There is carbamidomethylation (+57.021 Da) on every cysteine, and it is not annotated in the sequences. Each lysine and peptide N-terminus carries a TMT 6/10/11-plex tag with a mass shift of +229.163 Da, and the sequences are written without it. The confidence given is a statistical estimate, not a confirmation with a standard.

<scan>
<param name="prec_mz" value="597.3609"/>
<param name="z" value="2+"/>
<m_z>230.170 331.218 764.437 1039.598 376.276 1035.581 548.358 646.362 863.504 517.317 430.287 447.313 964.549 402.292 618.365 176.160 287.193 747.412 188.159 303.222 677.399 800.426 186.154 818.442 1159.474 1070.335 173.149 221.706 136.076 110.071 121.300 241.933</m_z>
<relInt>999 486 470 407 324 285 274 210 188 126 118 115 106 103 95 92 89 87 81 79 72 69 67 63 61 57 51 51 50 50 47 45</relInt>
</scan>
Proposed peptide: TVSETAK [almost certain, 99%]
Modifications: only the fixed ones; Molecular formula: C46[13C]8H94N10[15N]2O17; Theoretical neutral mass: 1192.7069 Da; Error: +0.3 ppm; Matched intensity: 72%; Backbone bonds with an ion: 6 of 6; Species: Homo sapiens; Measured neutral mass: 1192.707 Da; Cleavage: one end was not made by the enzyme; Order taken from the database: none
Identified fragments: 230.170 [cleaved tag], 303.222 [a1], 331.218 [b1], 376.276 [y1], 402.292 [a2], 430.287 [b2], 447.313 [y2], 517.317 [b3], 548.358 [y3], 618.365 [a4], 646.362 [b4], 677.399 [y4], 747.412 [b5], 764.437 [y5], 800.426 [b6-H2O], 818.442 [b6], 863.504 [y6]

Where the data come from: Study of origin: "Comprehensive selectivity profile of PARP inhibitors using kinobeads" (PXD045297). Species: Homo sapiens. Sample conditions: material: lysate mix of HEK293, K-562, HepG2 cells and placenta; method: kinobeads pull-down, TMT labelled. Enzyme used for proteolysis: trypsin.